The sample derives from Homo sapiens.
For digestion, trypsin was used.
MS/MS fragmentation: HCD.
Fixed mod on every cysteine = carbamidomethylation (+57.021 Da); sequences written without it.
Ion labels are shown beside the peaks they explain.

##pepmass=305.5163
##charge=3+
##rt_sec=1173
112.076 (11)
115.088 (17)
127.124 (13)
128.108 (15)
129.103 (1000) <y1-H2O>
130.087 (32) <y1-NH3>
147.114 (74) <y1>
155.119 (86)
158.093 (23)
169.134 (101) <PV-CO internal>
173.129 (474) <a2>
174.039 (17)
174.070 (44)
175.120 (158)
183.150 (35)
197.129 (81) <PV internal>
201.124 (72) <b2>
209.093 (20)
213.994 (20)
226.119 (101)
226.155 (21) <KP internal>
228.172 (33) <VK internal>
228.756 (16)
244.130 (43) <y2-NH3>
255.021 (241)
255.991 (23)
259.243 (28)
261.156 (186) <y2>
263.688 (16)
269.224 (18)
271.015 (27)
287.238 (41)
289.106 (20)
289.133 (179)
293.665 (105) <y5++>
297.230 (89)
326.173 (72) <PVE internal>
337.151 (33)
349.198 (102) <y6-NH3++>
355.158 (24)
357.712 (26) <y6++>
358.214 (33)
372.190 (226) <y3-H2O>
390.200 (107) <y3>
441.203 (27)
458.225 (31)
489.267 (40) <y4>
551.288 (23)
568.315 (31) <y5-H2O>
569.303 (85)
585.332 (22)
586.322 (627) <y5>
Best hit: TVKPVENK
Match probability: 0.99
Theoretical neutral mass: 913.5233 Da | Explained intensity: 69% | Bond coverage: 6 of 7 | Protein match: Zinc finger HIT domain-containing protein 3 (ZNHIT3, Q15649) | Location: 61-68 | Species: Homo sapiens